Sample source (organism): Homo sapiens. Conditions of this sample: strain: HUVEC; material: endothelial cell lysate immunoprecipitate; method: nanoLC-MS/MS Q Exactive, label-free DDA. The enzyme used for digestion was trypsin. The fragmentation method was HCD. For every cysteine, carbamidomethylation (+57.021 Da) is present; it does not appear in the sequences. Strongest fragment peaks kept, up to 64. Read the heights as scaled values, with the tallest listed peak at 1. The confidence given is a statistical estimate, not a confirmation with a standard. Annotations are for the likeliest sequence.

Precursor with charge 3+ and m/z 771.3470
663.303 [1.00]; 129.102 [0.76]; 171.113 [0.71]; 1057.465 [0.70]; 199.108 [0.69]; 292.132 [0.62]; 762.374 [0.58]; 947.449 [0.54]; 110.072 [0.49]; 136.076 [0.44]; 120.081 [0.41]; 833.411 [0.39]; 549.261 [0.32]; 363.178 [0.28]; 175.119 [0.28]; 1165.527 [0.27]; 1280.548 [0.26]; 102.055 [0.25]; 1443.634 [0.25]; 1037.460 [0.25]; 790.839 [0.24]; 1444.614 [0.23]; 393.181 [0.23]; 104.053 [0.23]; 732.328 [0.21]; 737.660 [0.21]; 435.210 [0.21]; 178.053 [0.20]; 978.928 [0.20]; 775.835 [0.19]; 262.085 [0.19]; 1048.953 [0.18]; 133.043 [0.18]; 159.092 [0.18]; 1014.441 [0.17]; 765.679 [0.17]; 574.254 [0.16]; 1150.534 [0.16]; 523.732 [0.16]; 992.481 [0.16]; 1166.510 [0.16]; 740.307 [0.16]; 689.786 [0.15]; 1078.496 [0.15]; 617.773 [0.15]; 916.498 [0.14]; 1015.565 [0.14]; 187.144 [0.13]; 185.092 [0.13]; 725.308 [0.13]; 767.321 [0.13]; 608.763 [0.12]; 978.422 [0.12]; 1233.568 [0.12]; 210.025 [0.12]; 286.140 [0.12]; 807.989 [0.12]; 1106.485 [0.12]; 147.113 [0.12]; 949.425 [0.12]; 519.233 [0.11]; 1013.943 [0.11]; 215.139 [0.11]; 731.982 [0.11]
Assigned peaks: y1 at 175.12; y3 at 363.18; y4 at 549.26; y5 at 663.30; y6 at 762.37; y7 at 833.41; y8 at 947.45; y9 at 1078.50; y10 at 1165.53; y11 at 1280.55; y12 at 1443.63; y13++ at 790.84; y16++ at 978.42; y17++ at 1013.94; y18++ at 1057.47; y19+++ at 737.66; b2 at 199.11; b3 at 286.14; b8++ at 435.21; b10++ at 574.25; b11++ at 617.77; b13++ at 740.31; b14++ at 775.84; y18-NH3++ at 1048.95; b11-H2O++ at 608.76; b14-NH3++ at 767.32; a2 at 171.11; p-NH3+++ at 765.68; internal PS at 185.09; immonium M at 104.05; immonium H at 110.07; immonium F at 120.08; immonium Y at 136.08; immonium W at 159.09; y16++ 13C at 978.93; y17++ 13C at 1014.44
Candidate: TPSADLFHYDSMNAVNWGMR
Estimated confidence: almost certain, 99%
Bonds covered: 16 of 19
Organism: Homo sapiens
Precursor neutral mass: 2311.019 Da